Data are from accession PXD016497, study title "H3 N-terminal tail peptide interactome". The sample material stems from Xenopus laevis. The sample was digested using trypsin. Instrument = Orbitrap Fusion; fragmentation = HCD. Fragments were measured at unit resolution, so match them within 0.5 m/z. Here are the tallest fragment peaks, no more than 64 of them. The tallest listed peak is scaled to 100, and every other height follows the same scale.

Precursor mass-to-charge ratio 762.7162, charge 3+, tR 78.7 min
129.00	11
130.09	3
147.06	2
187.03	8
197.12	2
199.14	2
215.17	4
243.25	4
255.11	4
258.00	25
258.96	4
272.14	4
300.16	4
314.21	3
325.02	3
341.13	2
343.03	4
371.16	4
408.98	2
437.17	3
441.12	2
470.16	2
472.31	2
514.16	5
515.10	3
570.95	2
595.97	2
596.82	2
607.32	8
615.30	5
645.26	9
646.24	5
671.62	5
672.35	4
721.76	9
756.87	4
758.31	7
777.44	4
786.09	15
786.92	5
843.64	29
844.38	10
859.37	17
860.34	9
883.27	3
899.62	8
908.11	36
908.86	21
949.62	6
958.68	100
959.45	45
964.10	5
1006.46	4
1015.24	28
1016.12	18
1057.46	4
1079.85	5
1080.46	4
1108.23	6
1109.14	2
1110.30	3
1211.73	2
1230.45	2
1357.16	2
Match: AGELTEDEVERVVTIMQNPR - 0.99
Molecular formula: C95H160N28O35S | Monoisotopic mass: 2285.1322 Da | Precursor mass error: -2.4 ppm | Matched intensity: 61% | Protein match: Small ribosomal subunit protein uS13 (rps18.L, Q6NTT2) | Order not shown by the fragments: Q17-N18, P19-R20
Fragment ions:
  272.14 y2
  514.16 y4
  645.26 y5
  758.31 y6
  859.37 y7
  1057.46 y9
  607.32 y10++
  672.35 y11++
  721.76 y12++
  786.09 y13++
  843.64 y14++
  908.11 y15++
  958.68 y16++
  1015.24 y17++
  1108.23 y19++
  129.00 b2
  258.00 b3
  371.16 b4
  615.30 b11++
  255.11 y2-NH3
  646.24 y5 M+1
  860.34 y7 M+1